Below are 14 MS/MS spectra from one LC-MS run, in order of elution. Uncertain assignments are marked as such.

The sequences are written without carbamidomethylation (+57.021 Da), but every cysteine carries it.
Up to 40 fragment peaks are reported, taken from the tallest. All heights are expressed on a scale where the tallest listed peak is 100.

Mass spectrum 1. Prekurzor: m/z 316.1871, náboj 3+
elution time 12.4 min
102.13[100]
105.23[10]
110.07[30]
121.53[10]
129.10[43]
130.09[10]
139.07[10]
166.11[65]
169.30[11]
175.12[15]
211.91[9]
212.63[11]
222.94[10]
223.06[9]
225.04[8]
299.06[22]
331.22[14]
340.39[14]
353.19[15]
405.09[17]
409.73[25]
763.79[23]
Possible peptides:
1. KLSTADRR [99%]
Modifications: none
Assigned peaks: 166.11 (y2^2+), 175.12 (y1), 331.22 (y2), 353.19 (y6^2+), 409.73 (y7^2+)

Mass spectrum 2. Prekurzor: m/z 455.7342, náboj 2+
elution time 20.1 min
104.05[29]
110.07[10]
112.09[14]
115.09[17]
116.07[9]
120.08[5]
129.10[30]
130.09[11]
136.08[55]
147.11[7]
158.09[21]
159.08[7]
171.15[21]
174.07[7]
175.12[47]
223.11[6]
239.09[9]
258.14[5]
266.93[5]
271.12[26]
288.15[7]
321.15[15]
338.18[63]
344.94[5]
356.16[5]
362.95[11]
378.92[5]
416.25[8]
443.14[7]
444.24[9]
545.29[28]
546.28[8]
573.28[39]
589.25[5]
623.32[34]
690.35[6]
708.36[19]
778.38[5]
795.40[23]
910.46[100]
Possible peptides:
1. MRGVEYR [95%]
Modifications: none
Assigned peaks: 104.05 (immonium M), 112.09 (immonium R-17), 136.08 (immonium Y), 158.09 (y1-17), 175.12 (y1), 271.12 (b2-17), 288.15 (b2), 321.15 (y2-17), 338.18 (y2), 416.25 (a4), 444.24 (b4), 545.29 (a5), 573.28 (b5), 623.32 (y5), 910.46 (parent)

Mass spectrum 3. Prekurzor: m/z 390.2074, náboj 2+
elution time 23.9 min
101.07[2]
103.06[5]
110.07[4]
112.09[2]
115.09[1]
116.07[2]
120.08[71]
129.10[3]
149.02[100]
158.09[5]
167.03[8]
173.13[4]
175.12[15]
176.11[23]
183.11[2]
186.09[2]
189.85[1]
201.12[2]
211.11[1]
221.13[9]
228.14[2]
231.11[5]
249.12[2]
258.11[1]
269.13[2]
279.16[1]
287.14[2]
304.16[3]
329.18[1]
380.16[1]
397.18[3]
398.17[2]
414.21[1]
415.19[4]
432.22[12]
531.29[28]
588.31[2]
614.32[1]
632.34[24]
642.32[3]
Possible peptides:
1. FTVADAR [98%]
Modifications: none
Assigned peaks: 112.09 (immonium R-17), 120.08 (immonium F), 158.09 (y1-17), 173.13 (TV-28 internal), 175.12 (y1), 183.11 (TV-18 internal), 201.12 (TV internal), 221.13 (a2), 231.11 (b2-18), 249.12 (b2), 258.11 (ADA internal), 414.21 (y4-18), 415.19 (y4-17), 432.22 (y4), 531.29 (y5), 614.32 (y6-18), 632.34 (y6)

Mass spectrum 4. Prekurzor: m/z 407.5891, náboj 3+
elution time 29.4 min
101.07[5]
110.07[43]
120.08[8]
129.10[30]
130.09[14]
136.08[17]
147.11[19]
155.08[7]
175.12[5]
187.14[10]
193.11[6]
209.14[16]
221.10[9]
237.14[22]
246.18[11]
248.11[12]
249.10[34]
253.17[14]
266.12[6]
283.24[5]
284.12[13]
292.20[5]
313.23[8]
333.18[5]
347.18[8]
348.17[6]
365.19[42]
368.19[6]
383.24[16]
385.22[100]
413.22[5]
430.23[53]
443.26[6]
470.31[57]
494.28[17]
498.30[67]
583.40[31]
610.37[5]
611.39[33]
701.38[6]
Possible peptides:
1. IRDLIVQHVK [99%]
Modifications: none
Assigned peaks: 101.07 (immonium Q), 110.07 (immonium H), 129.10 (y1-18), 130.09 (y1-17), 147.11 (y1), 193.11 (b3^2+), 209.14 (HV-28 internal), 237.14 (HV internal), 246.18 (y2), 253.17 (b2-17), 266.12 (QH internal), 365.19 (VQH internal), 368.19 (b3-17), 383.24 (y3), 385.22 (b3), 470.31 (a4), 494.28 (y4-17), 498.30 (b4), 583.40 (a5), 610.37 (y5), 611.39 (b5)

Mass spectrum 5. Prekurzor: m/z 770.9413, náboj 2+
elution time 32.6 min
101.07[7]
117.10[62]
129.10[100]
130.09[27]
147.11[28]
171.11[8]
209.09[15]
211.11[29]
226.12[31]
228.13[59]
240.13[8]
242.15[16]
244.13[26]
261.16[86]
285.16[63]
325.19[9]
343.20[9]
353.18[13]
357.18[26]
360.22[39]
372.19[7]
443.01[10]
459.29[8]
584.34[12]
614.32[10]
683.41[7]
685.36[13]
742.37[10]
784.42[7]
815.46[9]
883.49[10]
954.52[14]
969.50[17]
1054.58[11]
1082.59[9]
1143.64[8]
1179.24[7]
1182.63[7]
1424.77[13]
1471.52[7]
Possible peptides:
1. VQGLAEKDQLVVNK [99%]
Modifications: none
Assigned peaks: 101.07 (immonium Q), 129.10 (y1-18), 130.09 (y1-17), 147.11 (y1), 171.11 (GL internal), 211.11 (b2-17), 228.13 (b2), 242.15 (QL internal), 244.13 (y2-17), 261.16 (y2), 285.16 (b3), 343.20 (y3-17), 357.18 (DQL internal), 360.22 (y3), 459.29 (y4), 683.41 (y6-17), 815.46 (y7), 969.50 (b9), 1054.58 (y9-18), 1082.59 (b10), 1143.64 (y10), 1424.77 (y13-17)

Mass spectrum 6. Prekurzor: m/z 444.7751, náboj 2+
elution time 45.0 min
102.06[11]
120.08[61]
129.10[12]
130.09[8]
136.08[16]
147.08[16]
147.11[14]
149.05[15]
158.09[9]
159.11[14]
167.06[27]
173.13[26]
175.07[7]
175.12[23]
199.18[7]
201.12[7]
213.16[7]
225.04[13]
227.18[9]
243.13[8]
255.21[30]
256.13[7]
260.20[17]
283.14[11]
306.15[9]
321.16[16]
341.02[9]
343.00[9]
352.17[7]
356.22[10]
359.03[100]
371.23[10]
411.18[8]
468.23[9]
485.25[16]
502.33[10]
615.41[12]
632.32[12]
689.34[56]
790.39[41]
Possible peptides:
1. SSVLLEIK [90%]
Modifications: none
Assigned peaks: 102.06 (immonium E), 129.10 (y1-18), 130.09 (y1-17), 147.08 (a2), 147.11 (y1), 175.07 (b2), 256.13 (b3-18), 260.20 (y2), 371.23 (y3-18), 502.33 (y4), 615.41 (y5)
Probably co-isolated: VTGFFYR [z=2] - 175.12 (y1), 201.12 (b2), 485.25 (y3), 632.32 (y4), 689.34 (y5), 790.39 (y6)

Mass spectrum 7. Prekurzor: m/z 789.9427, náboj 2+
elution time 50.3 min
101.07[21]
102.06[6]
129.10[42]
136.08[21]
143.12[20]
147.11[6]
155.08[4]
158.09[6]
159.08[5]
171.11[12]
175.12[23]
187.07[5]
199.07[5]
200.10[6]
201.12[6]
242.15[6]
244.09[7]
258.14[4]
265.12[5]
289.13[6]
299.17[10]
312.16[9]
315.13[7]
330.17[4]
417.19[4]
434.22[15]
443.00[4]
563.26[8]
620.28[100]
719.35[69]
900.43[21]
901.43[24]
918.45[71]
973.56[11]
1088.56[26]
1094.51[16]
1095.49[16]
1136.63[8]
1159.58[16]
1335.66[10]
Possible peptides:
1. ESILYLEQTLNKK [90%]
Modifications: none
Assigned peaks: 101.07 (immonium Q), 102.06 (a1), 129.10 (y1-18), 136.08 (immonium Y), 147.11 (y1), 199.07 (b2-18), 312.16 (b3-18), 330.17 (b3), 973.56 (y8), 1136.63 (y9)
Probably co-isolated: IKTTYENEDIAGIQAVGEQMR [z=3] - 175.12 (y1), 434.22 (y3), 563.26 (y4), 620.28 (y5), 719.35 (y6), 918.45 (y8), 1088.56 (y10), 1094.51 (b9), 1159.58 (y11)

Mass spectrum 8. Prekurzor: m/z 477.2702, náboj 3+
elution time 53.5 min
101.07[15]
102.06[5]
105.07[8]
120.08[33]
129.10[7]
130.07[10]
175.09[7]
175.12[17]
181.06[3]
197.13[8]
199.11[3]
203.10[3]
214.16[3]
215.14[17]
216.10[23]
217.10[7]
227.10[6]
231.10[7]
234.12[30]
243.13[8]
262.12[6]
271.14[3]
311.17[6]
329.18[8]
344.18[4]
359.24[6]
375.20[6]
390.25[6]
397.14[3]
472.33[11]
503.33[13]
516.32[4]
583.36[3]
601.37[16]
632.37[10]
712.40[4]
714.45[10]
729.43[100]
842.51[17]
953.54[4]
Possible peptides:
1. TELVTELQGLQAK [90%]
Modifications: none
Assigned peaks: 102.06 (immonium E), 129.10 (y1-18), 203.10 (a2), 231.10 (b2), 329.18 (y3-17), 344.18 (b3), 516.32 (y5)
Probably co-isolated: NFLSQLPELSKR [z=3] - 175.12 (y1), 262.12 (b2), 375.20 (b3), 390.25 (y3), 503.33 (y4), 632.37 (y5), 729.43 (y6), 842.51 (y7)

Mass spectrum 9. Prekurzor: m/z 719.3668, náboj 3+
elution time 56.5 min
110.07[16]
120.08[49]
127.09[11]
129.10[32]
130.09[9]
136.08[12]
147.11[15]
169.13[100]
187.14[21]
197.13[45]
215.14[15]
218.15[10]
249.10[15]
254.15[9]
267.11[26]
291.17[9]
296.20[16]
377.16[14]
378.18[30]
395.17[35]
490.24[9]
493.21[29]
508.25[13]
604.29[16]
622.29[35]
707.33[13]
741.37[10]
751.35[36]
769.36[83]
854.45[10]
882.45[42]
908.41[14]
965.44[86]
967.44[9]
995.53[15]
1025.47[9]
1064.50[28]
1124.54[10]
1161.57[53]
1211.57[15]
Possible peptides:
1. EHQLNFILPVGGGSTIDCAK [99%]
Modifications: only the fixed ones
Assigned peaks: 110.07 (immonium H), 120.08 (immonium F), 129.10 (y1-18), 130.09 (y1-17), 147.11 (y1), 169.13 (PV-28 internal), 187.14 (TI-28 internal), 197.13 (PV internal), 215.14 (TI internal), 218.15 (y2), 249.10 (b2-18), 254.15 (PVG internal), 267.11 (b2), 377.16 (b3-18), 378.18 (y3), 395.17 (b3), 490.24 (b4-18), 493.21 (y4), 508.25 (b4), 604.29 (b5-18), 622.29 (b5), 707.33 (y6), 741.37 (a6), 751.35 (b6-18), 769.36 (b6), 854.45 (a7), 882.45 (b7), 908.41 (y9), 965.44 (y10), 995.53 (b8), 1064.50 (y11), 1161.57 (y12)

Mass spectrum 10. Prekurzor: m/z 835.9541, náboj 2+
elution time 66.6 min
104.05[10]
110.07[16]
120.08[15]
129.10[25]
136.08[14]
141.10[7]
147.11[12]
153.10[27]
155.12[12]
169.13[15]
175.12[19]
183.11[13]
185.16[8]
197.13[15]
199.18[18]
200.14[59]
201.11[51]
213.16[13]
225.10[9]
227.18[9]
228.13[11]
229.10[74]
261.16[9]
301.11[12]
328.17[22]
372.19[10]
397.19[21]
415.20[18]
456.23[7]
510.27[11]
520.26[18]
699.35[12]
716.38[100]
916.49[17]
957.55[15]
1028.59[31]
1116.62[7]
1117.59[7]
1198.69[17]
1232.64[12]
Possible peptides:
1. NIPMLSISVPVMQNK [90%]
Modifications: none
Assigned peaks: 104.05 (immonium M), 129.10 (y1-18), 147.11 (y1), 200.14 (a2), 228.13 (b2), 261.16 (y2), 328.17 (PVM internal), 372.19 (y3-17), 456.23 (b4), 520.26 (y4), 699.35 (y6-17), 716.38 (y6)

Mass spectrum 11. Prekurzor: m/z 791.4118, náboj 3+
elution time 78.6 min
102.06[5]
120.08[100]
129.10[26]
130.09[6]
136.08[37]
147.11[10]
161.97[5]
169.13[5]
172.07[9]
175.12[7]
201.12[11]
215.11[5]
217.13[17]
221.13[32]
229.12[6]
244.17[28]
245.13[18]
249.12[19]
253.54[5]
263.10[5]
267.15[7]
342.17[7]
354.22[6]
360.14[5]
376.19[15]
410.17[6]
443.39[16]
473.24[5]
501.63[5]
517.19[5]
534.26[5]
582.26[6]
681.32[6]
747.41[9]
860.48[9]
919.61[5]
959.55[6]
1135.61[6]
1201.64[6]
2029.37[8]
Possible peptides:
1. TFSTYVEPFVGGGAVIFDIQPK [90%]
Modifications: none
Assigned peaks: 102.06 (immonium E), 120.08 (immonium F), 129.10 (y1-18), 130.09 (y1-17), 136.08 (immonium Y), 147.11 (y1), 172.07 (GGG internal), 201.12 (VE-28 internal), 217.13 (PF-28 internal), 221.13 (a2), 229.12 (VE internal), 244.17 (y2), 245.13 (PF internal), 249.12 (b2), 263.10 (FD internal), 354.22 (y3-18), 376.19 (IFD internal), 473.24 (VEPF internal), 582.26 (b5-18), 681.32 (b6-18), 747.41 (y6), 860.48 (y7), 959.55 (y8), 1201.64 (y12)

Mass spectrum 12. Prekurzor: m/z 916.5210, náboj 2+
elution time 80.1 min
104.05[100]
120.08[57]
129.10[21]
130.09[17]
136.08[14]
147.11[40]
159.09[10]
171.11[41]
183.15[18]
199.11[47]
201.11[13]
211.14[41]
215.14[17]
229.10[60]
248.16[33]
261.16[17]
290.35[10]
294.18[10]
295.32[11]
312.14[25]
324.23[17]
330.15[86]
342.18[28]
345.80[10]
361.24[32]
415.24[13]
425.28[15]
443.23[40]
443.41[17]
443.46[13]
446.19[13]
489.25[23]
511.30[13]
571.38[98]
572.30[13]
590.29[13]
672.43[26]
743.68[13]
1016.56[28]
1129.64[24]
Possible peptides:
1. TPMIFLLSAADTPLLTK [99%]
Modifications: none
Assigned peaks: 104.05 (immonium M), 120.08 (immonium F), 129.10 (y1-18), 130.09 (y1-17), 147.11 (y1), 171.11 (a2), 183.15 (PL-28 internal), 199.11 (b2), 201.11 (PM-28 internal), 211.14 (PL internal), 215.14 (LT internal), 229.10 (PM internal), 248.16 (y2), 261.16 (IF internal), 312.14 (b3-18), 324.23 (PLL internal), 330.15 (b3), 342.18 (PMI internal), 361.24 (y3), 415.24 (a4), 425.28 (TPLL internal), 443.23 (b4), 489.25 (PMIF internal), 571.38 (y5), 572.30 (b5-18), 672.43 (y6), 1016.56 (y10), 1129.64 (y11)

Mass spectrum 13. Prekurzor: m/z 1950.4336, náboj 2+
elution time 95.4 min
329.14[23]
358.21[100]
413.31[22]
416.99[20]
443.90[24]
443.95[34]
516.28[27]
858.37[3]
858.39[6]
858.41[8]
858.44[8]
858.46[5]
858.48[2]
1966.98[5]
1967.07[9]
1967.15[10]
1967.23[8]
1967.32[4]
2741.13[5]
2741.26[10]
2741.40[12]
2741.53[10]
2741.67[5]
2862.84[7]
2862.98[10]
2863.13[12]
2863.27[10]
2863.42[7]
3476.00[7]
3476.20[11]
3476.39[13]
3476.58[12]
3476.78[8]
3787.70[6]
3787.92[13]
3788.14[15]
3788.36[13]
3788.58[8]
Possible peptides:
1. AVDNVNTLIAEELDGMDALEQGEIDAAMLNLDGTPNK [60%]
Assigned peaks: 329.14 (VDN internal), 358.21 (y3), 516.28 (y5), 858.44 (y8)

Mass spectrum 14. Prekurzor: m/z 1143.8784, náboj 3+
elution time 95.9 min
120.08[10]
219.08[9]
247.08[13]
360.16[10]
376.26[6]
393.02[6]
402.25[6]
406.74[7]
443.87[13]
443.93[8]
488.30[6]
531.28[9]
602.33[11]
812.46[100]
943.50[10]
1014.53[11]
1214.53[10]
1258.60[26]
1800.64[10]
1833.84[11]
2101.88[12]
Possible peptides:
1. DMIFEFGNDGFAGILQDTSLDEAMPLAENLR [90%]
Modifications: none
Assigned peaks: 120.08 (immonium F), 219.08 (a2), 247.08 (b2), 360.16 (b3), 402.25 (y3), 406.74 (y7^2+), 531.28 (y4), 602.33 (y5), 812.46 (y7), 943.50 (y8), 1014.53 (y9), 1258.60 (y11)

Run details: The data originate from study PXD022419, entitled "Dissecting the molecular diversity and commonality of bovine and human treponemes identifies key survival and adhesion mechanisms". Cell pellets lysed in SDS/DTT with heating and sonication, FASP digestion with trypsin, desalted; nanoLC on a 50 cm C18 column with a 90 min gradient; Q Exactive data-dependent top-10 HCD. Sample details: material: cell pellet. Digestion: trypsin. Recorded on Q Exactive.